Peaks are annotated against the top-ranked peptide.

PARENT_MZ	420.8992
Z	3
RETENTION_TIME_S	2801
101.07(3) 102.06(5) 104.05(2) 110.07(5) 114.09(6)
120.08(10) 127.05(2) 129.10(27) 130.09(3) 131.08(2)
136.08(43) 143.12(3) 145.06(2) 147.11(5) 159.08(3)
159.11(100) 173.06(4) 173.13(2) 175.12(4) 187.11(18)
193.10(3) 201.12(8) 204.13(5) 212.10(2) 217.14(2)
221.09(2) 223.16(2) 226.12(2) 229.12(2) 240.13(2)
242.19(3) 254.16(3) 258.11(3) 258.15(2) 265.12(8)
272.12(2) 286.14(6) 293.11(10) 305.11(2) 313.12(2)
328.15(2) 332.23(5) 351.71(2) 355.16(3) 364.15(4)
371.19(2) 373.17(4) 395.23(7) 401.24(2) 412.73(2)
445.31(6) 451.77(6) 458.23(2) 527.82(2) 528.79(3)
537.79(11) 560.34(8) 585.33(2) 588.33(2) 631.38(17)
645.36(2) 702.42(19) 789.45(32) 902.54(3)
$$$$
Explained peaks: 129.10 = y1-H2O+, 130.09 = y1-NH3+, 131.08 = internal-SA-CO, 145.06 = internal-GD-CO, 147.11 = y1+, 159.08 = internal-SA, 159.11 = a2+, 173.06 = internal-GD, 173.13 = internal-LS-CO, 187.11 = b2+, 201.12 = internal-LS, 204.13 = y2+, 223.16 = y4++, 226.12 = b3-H2O+, 229.12 = internal-DL, 242.19 = internal-LK, 258.11 = internal-AAD, 272.12 = internal-VGD, 286.14 = internal-GDL, 332.23 = y3+, 351.71 = y7++, 371.19 = internal-AADL, 373.17 = internal-GDLS, 395.23 = y8++, 445.31 = y4+, 451.77 = y9++, 528.79 = y11-H2O++, 537.79 = y11++, 560.34 = y5+, 631.38 = y6+, 702.42 = y7+, 789.45 = y8+, 902.54 = y9+
Interpretation: SVGDLSAADLKGK
Confidence: 99%
Formula: C53H93N15O20
Monoisotopic mass: 1259.6721 Da
Precursor error: +2.9 ppm
Bonds covered: 10 of 12
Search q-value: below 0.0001
Stretches of unproven order: S1-V2, G3-D4

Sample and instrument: Sample details: material: tempeh; extract: SDS lysate, S-Trap tryptic peptides. The digest was prepared with trypsin. Which instrument and fragmentation? Orbitrap Exploris 480 and HCD.